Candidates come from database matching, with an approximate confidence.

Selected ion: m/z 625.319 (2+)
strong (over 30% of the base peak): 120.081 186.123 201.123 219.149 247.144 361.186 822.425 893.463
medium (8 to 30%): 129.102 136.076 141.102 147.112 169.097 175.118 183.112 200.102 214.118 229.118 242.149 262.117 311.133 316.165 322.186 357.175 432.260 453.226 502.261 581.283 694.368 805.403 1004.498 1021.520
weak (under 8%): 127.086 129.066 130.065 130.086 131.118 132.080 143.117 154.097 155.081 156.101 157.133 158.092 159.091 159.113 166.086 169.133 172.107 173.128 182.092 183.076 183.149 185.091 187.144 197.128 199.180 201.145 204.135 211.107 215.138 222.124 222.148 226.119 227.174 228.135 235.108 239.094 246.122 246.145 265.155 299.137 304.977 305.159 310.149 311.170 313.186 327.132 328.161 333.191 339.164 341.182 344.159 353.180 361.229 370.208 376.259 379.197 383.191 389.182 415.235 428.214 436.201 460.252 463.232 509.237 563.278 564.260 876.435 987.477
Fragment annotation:
y_1 175.12
y_2 322.19
y_3 453.23
y_4 581.28
y_5 694.37
y_6 822.43
y_7 893.46
y_8 1021.52
b_2 229.12
b_3 357.18
b_4 428.21
y_1-NH3 158.09
y_2-NH3 305.16
y_3-NH3 436.20
y_4-NH3 564.26
y_6-NH3 805.40
y_7-NH3 876.44
y_8-NH3 1004.50
b_2-H2O 211.11
b_3-H2O 339.16
a_2 201.12
int QA-CO 172.11
int QA 200.10
int LQ 242.15
int LQA 313.19
int QAQ 328.16
int QLQ 370.21
imm(F) 120.08
Candidate: DLQAQLQMFR
Assignment confidence: firm, 99%
Not ruled out: none
Mods: none; Elemental formula: C54H88N16O16S; Explained intensity: 43%; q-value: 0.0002; Organism: Mus musculus

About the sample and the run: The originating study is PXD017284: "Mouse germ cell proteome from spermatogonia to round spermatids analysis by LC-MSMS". Species sampled: Mus musculus. The sample: material: male germ cells; fraction: fraction 4. Peptides were generated by digestion with trypsin. Mass spectrometer Q Exactive HF, fragmentation HCD.